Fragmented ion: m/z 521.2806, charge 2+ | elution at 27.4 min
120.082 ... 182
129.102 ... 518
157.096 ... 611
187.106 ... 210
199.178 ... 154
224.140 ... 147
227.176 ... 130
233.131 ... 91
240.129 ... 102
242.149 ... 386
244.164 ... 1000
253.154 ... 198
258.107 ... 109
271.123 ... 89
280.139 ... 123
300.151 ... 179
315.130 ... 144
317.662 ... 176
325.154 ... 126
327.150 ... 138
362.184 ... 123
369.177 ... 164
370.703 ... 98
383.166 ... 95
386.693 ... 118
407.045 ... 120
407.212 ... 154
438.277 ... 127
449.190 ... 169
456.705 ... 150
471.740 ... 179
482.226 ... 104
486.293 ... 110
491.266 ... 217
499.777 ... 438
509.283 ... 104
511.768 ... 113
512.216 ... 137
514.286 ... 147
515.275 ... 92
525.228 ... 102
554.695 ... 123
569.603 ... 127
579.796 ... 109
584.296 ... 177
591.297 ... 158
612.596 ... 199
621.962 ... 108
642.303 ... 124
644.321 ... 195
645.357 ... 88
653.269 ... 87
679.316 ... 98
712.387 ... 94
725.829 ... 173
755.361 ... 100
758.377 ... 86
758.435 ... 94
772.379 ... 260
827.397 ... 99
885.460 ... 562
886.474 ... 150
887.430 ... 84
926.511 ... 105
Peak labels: y2 at 244.164, b1 at 157.096, y8 at 885.460, a1 at 129.102, y7 at 772.379, y6 at 644.321, b5 at 584.296, int GVDP at 369.177, int QEG at 315.130, y7 2+ at 386.693, y7-NH3 at 755.361, y5 at 515.275
Rank 1: (+43.01)-ILQEGVDPK [0.90]
Modified residues: carbamylation on the N-terminus
Mass error: -3.4 ppm
Intensity explained: 35%
Cleavages seen: 6 of 8
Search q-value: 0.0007
Species: Homo sapiens
Neutral mass: 1040.547 Da

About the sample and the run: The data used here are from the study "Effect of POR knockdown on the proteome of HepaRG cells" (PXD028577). Material from Homo sapiens was analysed. Sample conditions: strain: HepaRG; material: differentiated HepaRG cells. Protein cleavage by trypsin. Run on 6550 iFunnel Q-TOF LC/MS.